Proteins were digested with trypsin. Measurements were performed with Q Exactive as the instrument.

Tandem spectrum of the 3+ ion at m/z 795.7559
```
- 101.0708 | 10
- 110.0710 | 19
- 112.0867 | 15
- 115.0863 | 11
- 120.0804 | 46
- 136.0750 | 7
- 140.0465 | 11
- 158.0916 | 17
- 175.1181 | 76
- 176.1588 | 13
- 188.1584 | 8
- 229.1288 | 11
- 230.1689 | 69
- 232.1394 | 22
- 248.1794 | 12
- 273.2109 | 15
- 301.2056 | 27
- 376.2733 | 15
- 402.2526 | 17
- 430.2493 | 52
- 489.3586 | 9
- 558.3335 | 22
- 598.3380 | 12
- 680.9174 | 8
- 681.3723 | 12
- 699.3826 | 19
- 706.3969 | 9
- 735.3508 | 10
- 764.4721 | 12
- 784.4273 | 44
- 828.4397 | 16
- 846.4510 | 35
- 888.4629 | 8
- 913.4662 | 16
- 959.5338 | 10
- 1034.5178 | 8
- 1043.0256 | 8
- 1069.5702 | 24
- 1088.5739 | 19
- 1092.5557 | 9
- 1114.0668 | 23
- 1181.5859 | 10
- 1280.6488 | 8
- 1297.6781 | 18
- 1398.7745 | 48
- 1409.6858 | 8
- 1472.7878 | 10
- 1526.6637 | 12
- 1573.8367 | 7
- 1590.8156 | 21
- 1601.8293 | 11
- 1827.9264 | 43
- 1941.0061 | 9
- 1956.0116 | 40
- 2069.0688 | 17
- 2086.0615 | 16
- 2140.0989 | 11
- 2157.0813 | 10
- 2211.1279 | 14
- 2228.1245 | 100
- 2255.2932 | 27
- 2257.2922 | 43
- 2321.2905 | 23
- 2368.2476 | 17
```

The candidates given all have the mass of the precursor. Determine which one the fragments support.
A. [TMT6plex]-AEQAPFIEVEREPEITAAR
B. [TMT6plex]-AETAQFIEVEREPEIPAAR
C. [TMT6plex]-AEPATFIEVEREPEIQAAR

The answer is [TMT6plex]-AEPATFIEVEREPEIQAAR, option C. Matching the b and y ions to the spectrum gives 9 for A, 9 for B and 22 for C.

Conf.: very strong, 99%
Marked peaks:
m/z 175.1181: y1+ +R
m/z 558.3335: y5+
m/z 784.4273: y7+ +PE
m/z 913.4662: y8+ +E
m/z 1069.5702: y9+ +R
m/z 1297.6781: y11+ +VE
m/z 1956.0116: y17+
m/z 1043.0256: y18++ +E
m/z 301.2056: b1+ +[TMT6plex]-A
m/z 430.2493: b2+ +E
m/z 598.3380: b4+ +PA
m/z 699.3826: b5+ +T
m/z 846.4510: b6+ +F
m/z 959.5338: b7+ +I
m/z 1088.5739: b8+ +E
m/z 1472.7878: b11+ +VER
m/z 1601.8293: b12+ +E
m/z 1827.9264: b14+ +PE
m/z 1941.0061: b15+ +I
m/z 2069.0688: b16+ +Q
m/z 2140.0989: b17+ +A
m/z 2211.1279: b18+ +A
m/z 158.0916: y1-NH3+
m/z 229.1288: y2-NH3+
m/z 1181.5859: y10-NH3+
m/z 1280.6488: y11-NH3+
m/z 1409.6858: y12-NH3+
m/z 1034.5178: y18-NH3++
m/z 681.3723: b5-H2O+
m/z 828.4397: b6-H2O+
m/z 273.2109: a1+
m/z 402.2526: a2+
m/z 1573.8367: a12+
m/z 101.0708: imm(Q)
m/z 112.0867: imm(R-NH3)
m/z 120.0804: imm(F)
m/z 230.1689: tag ion